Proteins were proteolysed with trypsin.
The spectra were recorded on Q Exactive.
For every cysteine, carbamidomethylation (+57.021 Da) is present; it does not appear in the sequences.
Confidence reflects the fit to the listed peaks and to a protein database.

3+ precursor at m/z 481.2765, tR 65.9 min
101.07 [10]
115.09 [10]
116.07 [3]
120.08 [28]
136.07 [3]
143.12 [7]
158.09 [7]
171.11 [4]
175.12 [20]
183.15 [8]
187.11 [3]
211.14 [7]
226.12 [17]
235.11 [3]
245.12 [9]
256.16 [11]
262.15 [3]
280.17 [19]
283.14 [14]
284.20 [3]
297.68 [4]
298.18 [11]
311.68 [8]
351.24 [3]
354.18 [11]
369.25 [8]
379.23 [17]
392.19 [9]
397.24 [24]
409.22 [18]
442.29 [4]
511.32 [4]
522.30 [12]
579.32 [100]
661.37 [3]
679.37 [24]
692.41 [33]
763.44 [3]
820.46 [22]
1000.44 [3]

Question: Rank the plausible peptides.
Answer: PLSVPQGAIGLFSR (prob. 0.99)

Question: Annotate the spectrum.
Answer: 175.12 is y1+; 262.15 is y2+; 409.22 is y3+; 522.30 is y4+; 579.32 is y5+; 692.41 is y6+; 763.44 is y7+; 820.46 is y8+; 211.14 is b2+; 298.18 is b3+; 397.24 is b4+; 679.37 is b7+; 158.09 is y1-NH3+; 245.12 is y2-NH3+; 392.19 is y3-NH3+; 280.17 is b3-H2O+; 379.23 is b4-H2O+; 661.37 is b7-H2O+; 183.15 is a2+; 369.25 is a4+; 143.12 is IG-CO internal; 171.11 is IG internal; 187.11 is SV internal; 226.12 is PQ internal; 235.11 is FS internal; 283.14 is PQG internal; 284.20 is IGL internal; 354.18 is PQGA internal; 101.07 is immonium Q; 120.08 is immonium F

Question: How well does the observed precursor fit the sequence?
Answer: The computed m/z is 481.2769; the error is therefore -0.9 ppm.

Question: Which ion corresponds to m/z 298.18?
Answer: The signal at m/z 298.18 is annotated b3+: the first 3 residues (PLS), charge 1+.